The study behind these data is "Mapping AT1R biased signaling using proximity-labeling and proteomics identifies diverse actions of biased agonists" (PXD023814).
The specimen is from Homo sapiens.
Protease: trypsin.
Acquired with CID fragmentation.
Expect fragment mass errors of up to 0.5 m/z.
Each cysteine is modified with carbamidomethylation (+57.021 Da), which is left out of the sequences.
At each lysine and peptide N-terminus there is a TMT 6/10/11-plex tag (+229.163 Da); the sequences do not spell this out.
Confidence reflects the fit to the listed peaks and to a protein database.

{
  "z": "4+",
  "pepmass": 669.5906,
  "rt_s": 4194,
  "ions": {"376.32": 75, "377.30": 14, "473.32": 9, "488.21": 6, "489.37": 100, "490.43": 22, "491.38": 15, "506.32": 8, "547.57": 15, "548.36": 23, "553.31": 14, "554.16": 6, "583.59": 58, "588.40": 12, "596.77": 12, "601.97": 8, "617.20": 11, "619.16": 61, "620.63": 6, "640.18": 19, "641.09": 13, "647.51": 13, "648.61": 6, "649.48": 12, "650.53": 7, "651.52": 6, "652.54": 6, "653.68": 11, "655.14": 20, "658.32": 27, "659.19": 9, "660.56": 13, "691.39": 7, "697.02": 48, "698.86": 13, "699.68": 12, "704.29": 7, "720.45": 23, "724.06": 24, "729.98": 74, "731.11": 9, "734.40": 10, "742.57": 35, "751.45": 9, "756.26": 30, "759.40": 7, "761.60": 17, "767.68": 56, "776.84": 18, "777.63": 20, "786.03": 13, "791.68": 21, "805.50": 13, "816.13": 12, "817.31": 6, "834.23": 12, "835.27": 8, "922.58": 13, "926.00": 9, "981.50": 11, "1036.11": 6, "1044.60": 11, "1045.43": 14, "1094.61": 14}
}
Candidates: {"FDDGAVFLAACSSGDTDEVLK": 0.99}
PTMs: only the fixed ones | Calculated monoisotopic mass: 2674.3202 Da | Taxon: Homo sapiens | Measured neutral mass: 2674.333 Da
Peak labels:
376.32 y1
489.37 y2
490.43 y2 13C
583.59 b9^2
588.40 y3
619.16 b10^2
698.86 b11^2
720.45 y11^2
742.57 b12^2
756.26 y12^2
786.03 b13^2
791.68 y13^2
922.58 b16^2
981.50 b7
1044.60 b18^2
1094.61 b8